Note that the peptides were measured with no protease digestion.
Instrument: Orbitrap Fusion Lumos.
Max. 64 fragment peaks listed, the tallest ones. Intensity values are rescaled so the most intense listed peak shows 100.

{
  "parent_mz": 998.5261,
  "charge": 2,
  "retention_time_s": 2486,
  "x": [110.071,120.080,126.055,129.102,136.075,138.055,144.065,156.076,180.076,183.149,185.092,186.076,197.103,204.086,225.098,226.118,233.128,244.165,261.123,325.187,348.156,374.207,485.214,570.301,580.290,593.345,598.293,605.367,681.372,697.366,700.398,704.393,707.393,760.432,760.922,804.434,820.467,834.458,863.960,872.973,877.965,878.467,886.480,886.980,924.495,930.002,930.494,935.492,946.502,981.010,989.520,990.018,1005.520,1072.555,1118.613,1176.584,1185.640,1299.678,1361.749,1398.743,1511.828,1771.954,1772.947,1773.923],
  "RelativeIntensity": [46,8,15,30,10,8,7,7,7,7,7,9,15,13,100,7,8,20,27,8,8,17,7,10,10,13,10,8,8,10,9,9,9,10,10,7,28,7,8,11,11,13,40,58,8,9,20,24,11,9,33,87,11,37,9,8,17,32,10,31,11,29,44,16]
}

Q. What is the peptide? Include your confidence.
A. HSPYIVNLHDINRAIFS
Certainty: 99%

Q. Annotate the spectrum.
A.
y5: 593.345
y6: 707.393
y7: 820.467
y8: 935.492
y9: 1072.555
y10: 1185.640
y11: 1299.678
y12: 1398.743
y13: 1511.828
y15: 1771.954
y15 2+: 886.480
y16 2+: 930.002
b2: 225.098
b4: 485.214
b5: 598.293
b6: 697.366
b8: 924.495
b10: 1176.584
y15-NH3 2+: 877.965
b5-H2O: 580.290
b15-NH3 2+: 863.960
a2: 197.103
a5: 570.301
precursor-H2O 2+: 989.520
precursor-NH3 2+: 990.018
int(SP): 185.092
int(PY-CO): 233.128
int(PY): 261.123
int(SPY): 348.156
int(PYI): 374.207
int(PYIVNL): 700.398
imm H: 110.071
imm F: 120.080
imm Y: 136.075
y15-NH3 2+ isotope: 878.467
y15 2+ isotope: 886.980
y15 isotope: 1772.947